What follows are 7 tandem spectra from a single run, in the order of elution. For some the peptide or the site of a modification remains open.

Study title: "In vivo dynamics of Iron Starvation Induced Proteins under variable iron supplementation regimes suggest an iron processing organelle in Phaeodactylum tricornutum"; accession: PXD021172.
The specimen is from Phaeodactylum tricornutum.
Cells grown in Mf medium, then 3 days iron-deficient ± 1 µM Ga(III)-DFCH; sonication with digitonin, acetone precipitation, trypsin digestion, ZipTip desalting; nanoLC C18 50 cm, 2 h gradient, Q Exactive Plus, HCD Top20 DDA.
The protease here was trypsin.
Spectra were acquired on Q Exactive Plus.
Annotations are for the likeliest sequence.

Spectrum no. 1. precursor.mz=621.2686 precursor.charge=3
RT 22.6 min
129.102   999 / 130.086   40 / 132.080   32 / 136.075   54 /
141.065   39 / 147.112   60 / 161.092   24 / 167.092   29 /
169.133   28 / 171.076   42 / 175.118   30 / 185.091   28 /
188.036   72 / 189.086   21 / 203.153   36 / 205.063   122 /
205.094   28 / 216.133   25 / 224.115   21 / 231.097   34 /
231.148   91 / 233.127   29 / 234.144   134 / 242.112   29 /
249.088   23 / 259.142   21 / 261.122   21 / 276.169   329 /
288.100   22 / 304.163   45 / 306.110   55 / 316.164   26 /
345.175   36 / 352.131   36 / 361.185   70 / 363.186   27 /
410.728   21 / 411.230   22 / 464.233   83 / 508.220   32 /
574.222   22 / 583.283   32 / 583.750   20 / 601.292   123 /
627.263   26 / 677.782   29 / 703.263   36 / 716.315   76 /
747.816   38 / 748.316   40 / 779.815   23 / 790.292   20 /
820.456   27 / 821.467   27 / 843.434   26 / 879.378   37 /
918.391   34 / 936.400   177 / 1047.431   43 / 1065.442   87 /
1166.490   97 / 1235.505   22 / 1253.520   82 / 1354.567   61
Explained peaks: 147.112 (y1 +K), 234.144 (y2 +S), 363.186 (y3 +E), 464.233 (y4 +T), 601.292 (y5 +H), 716.315 (y6 +D), 879.378 (y7 +Y), 936.400 (y8 +G), 1065.442 (y9 +E), 1166.490 (y10 +T), 583.750 (y10 2+), 1253.520 (y11 +S), 627.263 (y11 2+), 1354.567 (y12 +T), 677.782 (y12 2+), 779.815 (y14 2+ +GM[Oxidation]), 304.163 (b2 +[Carbamidomethyl]-VF), 361.185 (b3 +G), 508.220 (b4 +M[Oxidation]), 130.086 (y1-NH3), 216.133 (y2-H2O), 345.175 (y3-H2O), 583.283 (y5-H2O), 918.391 (y8-H2O), 1047.431 (y9-H2O), 1235.505 (y11-H2O), 747.816 (y14-CH4SO 2+), 129.102 (a1), 276.169 (a2), 161.092 (internal TS-CO), 171.076 (internal TS-H2O), 189.086 (internal TS), 205.063 (internal GM[Oxidation]), 205.094 (internal FG), 231.097 (internal TE), 249.088 (internal M[Oxidation]T), 288.100 (internal GM[Oxidation]T-H2O), 306.110 (internal GM[Oxidation]T), 352.131 (internal FGM[Oxidation]), 136.075 (immonium Y), 748.316 (y14-CH4SO 2+ M+1)
First choice: [Carbamidomethyl]-VFGM[Oxidation]TSTEGYDHTESK
Reliability: favoured, 70%
Not ruled out: something unlisted (outside chance, 30%)
Observed mass: 1860.784 Da

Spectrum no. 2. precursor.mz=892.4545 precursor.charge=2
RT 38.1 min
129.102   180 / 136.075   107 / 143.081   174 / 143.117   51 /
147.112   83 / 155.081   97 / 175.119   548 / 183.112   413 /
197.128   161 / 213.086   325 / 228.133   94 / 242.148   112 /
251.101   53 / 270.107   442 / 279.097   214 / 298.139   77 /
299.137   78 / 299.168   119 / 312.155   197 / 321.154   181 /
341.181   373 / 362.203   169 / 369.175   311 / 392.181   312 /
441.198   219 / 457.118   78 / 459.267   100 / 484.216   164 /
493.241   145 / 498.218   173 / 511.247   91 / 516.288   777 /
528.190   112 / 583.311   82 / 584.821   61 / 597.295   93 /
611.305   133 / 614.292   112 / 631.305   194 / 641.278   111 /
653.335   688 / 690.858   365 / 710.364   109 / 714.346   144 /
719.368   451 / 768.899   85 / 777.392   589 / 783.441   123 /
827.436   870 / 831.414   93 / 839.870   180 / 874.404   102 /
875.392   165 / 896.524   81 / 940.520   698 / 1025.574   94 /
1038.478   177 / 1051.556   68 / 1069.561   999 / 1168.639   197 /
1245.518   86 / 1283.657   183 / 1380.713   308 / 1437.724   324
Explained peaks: none made
First choice: unassigned
Observed mass: 1782.894 Da

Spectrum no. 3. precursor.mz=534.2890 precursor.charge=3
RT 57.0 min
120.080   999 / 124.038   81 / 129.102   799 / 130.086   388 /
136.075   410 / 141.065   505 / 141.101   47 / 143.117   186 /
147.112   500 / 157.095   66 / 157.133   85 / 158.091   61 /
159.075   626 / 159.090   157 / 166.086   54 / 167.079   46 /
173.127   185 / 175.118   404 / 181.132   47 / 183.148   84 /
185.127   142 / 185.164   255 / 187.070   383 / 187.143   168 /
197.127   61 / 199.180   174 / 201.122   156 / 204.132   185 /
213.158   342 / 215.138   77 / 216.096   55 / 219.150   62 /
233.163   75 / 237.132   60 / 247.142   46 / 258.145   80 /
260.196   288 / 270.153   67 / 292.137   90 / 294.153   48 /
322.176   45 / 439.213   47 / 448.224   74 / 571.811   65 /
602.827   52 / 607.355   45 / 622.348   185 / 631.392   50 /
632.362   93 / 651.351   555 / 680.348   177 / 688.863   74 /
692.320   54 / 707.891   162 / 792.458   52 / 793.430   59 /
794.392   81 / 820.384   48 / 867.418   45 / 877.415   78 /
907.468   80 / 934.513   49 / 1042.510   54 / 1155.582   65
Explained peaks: 147.112 (y1 +K), 260.196 (y2 +L), 204.132 (y3 2+ +F), 622.348 (y5 +NT), 792.458 (y7 +GI), 602.827 (y10 2+ +H[Carbamidomethyl]FA), 651.351 (y11 2+ +P), 707.891 (y12 2+ +L), 187.070 (b2 +GE), 129.102 (y1-H2O), 130.086 (y1-NH3), 159.075 (a2), 216.096 (internal NT), 292.137 (internal PH[Carbamidomethyl]), 680.348 (internal PH[Carbamidomethyl]FAGI), 120.080 (immonium F)
First choice: GELPH[Carbamidomethyl]FAGINTFLK
Reliability: favoured, 70%
Not ruled out: something unlisted (outside chance, 30%)
Observed mass: 1599.845 Da

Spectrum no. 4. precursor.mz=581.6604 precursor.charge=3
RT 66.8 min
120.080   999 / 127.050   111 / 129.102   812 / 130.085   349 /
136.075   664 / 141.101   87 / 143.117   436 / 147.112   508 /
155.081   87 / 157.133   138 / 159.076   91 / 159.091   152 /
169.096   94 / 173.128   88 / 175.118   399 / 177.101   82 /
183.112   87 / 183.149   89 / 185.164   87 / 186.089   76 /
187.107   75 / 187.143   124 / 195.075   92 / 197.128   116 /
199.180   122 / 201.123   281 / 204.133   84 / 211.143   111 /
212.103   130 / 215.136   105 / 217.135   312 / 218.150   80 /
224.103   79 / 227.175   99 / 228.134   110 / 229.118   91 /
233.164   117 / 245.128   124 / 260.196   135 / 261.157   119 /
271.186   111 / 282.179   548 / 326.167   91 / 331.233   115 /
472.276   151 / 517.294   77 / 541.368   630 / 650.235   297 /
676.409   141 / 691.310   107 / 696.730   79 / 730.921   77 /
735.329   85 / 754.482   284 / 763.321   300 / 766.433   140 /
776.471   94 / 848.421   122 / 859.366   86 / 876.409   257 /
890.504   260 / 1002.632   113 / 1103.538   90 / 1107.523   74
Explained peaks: 147.112 (y1 +K), 260.196 (y2 +I), 331.233 (y3 +A), 541.368 (y5 +PL), 271.186 (y5 2+), 754.482 (y7 +NV), 730.921 (y13 2+), 766.433 (y14 2+ +A), 212.103 (b2 +NP), 650.235 (b6), 763.321 (b7 +I), 876.409 (b8 +I), 1103.538 (b10 +IN), 129.102 (y1-H2O), 130.085 (y1-NH3), 195.075 (b2-NH3), 859.366 (b8-NH3), 735.329 (a7), 282.179 (internal PLA)
First choice: NPAESEIIINVPLAIK with a sodium ion in place of a proton (+21.982 Da); the site is not settled
Reliability: probable, 90%
Observed mass: 1741.959 Da

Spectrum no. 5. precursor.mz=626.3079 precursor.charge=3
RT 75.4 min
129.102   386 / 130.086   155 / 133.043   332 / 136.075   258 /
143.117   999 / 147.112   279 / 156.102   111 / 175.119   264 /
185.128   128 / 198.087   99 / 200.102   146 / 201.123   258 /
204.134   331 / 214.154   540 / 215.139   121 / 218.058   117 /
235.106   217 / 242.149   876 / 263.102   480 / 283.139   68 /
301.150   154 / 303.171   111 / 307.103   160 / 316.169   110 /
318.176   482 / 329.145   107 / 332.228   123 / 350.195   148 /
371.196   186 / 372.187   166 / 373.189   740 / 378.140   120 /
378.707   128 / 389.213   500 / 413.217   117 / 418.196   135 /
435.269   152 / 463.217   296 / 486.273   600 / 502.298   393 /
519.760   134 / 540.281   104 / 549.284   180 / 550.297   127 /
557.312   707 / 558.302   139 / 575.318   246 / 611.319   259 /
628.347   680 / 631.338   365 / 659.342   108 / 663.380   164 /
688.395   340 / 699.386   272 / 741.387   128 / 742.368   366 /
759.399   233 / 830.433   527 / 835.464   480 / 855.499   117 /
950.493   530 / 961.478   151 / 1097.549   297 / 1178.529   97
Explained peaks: 147.112 (y1 +K), 204.134 (y2 +G), 318.176 (y3 +N), 389.213 (y4 +A), 502.298 (y5 +L), 631.338 (y6 +E), 759.399 (y7 +Q), 830.433 (y8 +A), 961.478 (y9 +M), 1178.529 (y11 +GC[Carbamidomethyl]), 242.149 (b2 +[Carbamidomethyl]-LA), 373.189 (b3 +M), 486.273 (b4 +L), 557.312 (b5 +A), 628.347 (b6 +A), 699.386 (b7 +A), 129.102 (y1-H2O), 130.086 (y1-NH3), 301.150 (y3-NH3), 372.187 (y4-NH3), 741.387 (y7-H2O), 742.368 (y7-NH3), 371.196 (y7-H2O 2+), 143.117 (a1), 214.154 (a2), 185.128 (internal LA), 200.102 (internal AQ), 218.058 (internal GC[Carbamidomethyl]), 316.169 (internal AML), 329.145 (internal AQE), 133.043 (immonium C(cam))
First choice: [Carbamidomethyl]-LAMLAAAGC[Carbamidomethyl]MAQELANGK
Reliability: favoured, 70%
Not ruled out: something unlisted (outside chance, 30%)
Observed mass: 1875.902 Da

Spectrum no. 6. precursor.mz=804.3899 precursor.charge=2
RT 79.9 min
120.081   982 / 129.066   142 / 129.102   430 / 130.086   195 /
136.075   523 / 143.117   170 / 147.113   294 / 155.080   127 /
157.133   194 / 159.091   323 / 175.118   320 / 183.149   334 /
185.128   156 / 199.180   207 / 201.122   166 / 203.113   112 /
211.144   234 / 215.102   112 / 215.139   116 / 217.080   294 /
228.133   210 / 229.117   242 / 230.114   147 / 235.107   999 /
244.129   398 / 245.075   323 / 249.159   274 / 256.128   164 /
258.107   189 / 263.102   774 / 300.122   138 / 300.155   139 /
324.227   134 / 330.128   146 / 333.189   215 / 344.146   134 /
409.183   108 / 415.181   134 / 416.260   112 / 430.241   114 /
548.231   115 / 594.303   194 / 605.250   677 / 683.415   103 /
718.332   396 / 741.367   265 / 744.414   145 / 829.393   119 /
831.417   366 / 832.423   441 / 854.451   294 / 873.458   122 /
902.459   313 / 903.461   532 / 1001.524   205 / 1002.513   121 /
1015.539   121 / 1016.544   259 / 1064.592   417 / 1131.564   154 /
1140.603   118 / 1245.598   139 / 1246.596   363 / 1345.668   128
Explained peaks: 548.231 (y4), 605.250 (y5 +G), 718.332 (y6 +L), 831.417 (y7 +L), 902.459 (y8 +A), 1015.539 (y9 +L), 1245.598 (y11 +DD), 263.102 (b2 +DF), 1002.513 (b9), 235.107 (a2), 300.155 (internal DLA), 330.128 (internal VDD), 344.146 (internal DDL), 415.181 (internal DDLA), 120.081 (immonium F), 832.423 (y7 M+1), 903.461 (y8 M+1), 1016.544 (y9 M+1), 1246.596 (y11 M+1)
First choice: DFVDDLALLGRDEE isolated at M+1
Reliability: probable, 90%
Calculated monoisotopic mass: 1605.7522 Da
Matched intensity: 43%
Source protein: Uncharacterized protein (UNC18, B7FYE7)
Observed mass: 1606.765 Da (M+1 peak)
Order taken from the database: D1-F2, R11-E14

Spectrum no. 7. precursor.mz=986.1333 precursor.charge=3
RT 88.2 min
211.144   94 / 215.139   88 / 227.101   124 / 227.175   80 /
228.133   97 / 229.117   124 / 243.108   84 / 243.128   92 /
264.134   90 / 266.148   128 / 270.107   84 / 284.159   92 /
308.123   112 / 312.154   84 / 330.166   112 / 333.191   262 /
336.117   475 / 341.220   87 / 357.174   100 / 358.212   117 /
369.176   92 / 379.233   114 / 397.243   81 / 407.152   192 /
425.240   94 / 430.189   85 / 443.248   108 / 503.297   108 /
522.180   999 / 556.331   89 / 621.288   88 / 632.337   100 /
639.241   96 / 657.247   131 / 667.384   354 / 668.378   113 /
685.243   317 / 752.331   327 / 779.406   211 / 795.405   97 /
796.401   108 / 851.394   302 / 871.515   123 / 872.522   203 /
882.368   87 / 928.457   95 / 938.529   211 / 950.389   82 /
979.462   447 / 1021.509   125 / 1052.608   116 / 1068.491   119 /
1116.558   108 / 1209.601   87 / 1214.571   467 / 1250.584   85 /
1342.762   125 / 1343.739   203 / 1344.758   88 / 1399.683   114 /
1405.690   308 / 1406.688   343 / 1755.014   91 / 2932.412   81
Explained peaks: 333.191 (y2 +WK), 503.297 (y4 +GL), 632.337 (y5 +E), 779.406 (y6 +F), 1021.509 (y8 +NQ), 1405.690 (y11 +PTW), 336.117 (b2 +[Carbamidomethyl]-YD), 407.152 (b3 +A), 522.180 (b4 +D), 685.243 (b5 +Y), 1209.601 (y20-NH3 2+), 950.389 (b8-H2O), 308.123 (a2), 657.247 (a5), 266.148 (internal PVS-H2O), 284.159 (internal PVS), 357.174 (internal VEQ), 397.243 (internal PVSI), 1406.688 (y11 M+1)
First choice: [Carbamidomethyl]-YDADYPVSIVEQNPTWNQFEGLWK
Reliability: uncertain, 40%
Not ruled out: something unlisted (uncertain, 60%)
Observed mass: 2955.378 Da